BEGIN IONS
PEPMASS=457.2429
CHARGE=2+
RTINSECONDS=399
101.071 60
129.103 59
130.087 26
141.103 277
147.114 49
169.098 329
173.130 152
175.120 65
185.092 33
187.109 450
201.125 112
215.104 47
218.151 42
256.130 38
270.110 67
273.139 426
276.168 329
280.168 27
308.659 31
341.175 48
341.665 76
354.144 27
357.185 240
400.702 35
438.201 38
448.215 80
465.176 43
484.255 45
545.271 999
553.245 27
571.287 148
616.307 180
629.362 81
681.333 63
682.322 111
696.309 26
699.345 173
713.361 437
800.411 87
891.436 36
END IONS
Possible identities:
* LSPAPGDTR | secure, 99%
PTMs: none | Elemental formula: C38H64N12O14 | Calculated monoisotopic mass: 912.4665 Da | Precursor mass error: +5.2 ppm | Explained intensity: 69% | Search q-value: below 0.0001 | From protein: Ferredoxin (DEACI_1551, A0A8S0W3F2) | Position in protein: 179-187 | Organism: Acididesulfobacillus acetoxydans
Identified fragments: 141.103 = int. PA-CO, 169.098 = int. PA, 173.130 = a2, 175.120 = y1, 185.092 = int. SP, 201.125 = b2, 256.130 = int. SPA, 270.110 = int. PGD, 273.139 = y5++, 276.168 = y2, 280.168 = b3-H2O, 308.659 = y6++, 357.185 = y7++, 400.702 = y8++, 438.201 = int. PAPGD, 448.215 = y4, 545.271 = y5, 616.307 = y6, 713.361 = y7

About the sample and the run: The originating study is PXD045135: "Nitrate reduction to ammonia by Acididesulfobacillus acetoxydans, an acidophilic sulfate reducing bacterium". Sample species: Acididesulfobacillus acetoxydans. The sample: strain: DSM 29876; material: cells; medium: anoxic basal medium with glycerol and yeast extract; time: mid-exponential phase; treatment: nitrate as electron acceptor (20 mM nitrate). Digestion was done with trypsin. Acquisition: HCD on Orbitrap Exploris 480.